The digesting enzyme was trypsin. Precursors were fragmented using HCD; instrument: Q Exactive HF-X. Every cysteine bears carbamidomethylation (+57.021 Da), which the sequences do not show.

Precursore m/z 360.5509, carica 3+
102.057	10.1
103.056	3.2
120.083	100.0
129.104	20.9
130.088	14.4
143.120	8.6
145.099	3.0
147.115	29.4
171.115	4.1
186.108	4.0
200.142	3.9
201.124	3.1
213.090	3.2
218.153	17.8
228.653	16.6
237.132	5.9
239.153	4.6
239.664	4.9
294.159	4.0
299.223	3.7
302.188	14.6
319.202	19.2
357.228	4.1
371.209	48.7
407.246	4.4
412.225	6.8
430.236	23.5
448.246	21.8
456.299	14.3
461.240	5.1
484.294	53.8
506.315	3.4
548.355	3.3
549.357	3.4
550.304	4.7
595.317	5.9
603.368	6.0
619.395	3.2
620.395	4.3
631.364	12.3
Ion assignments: 129.10 (a(2)) | 130.09 (y(1)-NH3) | 147.12 (y(1)) | 200.14 (y(2)-H2O) | 201.12 (y(2)-NH3) | 218.15 (y(2)) | 294.16 (b(3)) | 407.25 (b(4)) | 461.24 (y(4)) | 506.32 (b(5)) | 619.40 (b(6))
Possible peptides: {"GVHLVIDQAK": 0.99}
Modifications: none; Chemical formula: C48H82N14O14; Calculated mass: 1078.6135 Da; Mass error: +16.1 ppm; Neutral mass: 1078.631 Da; Residues whose order the peaks leave open: G1-H3, D7-Q8
Probable second peptide in the scan: VRDLFETAK [z=3] - 319.20 (y(3)) | 371.21 (b(3)) | 448.25 (y(4)) | 484.29 (b(4)) | 595.32 (y(5)) | 631.36 (b(5))